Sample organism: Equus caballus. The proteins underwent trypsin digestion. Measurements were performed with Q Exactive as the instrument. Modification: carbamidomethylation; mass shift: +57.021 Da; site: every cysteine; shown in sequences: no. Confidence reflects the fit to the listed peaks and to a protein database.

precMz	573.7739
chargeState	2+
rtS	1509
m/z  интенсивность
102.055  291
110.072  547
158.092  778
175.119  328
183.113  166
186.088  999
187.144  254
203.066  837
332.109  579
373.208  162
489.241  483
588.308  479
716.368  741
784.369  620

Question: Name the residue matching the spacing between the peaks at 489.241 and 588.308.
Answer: The two peaks differ by 99.067; this matches valine (V), residue mass 99.068.

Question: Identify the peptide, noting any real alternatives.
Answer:
1. SDEVQVGQER - 99%

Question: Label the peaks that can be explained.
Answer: y1 = 175.119; y4 = 489.241; y5 = 588.308; y6 = 716.368; b2 = 203.066; b3 = 332.109; y1-17 = 158.092; internal-GQ = 186.088; imm(E) = 102.055

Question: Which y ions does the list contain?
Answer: y1, y4, y5 and y6.

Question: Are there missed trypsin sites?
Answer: No site was missed.

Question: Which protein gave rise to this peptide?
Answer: Complement C3 (C3, A0A9L0RG95), residues 1646 to 1655.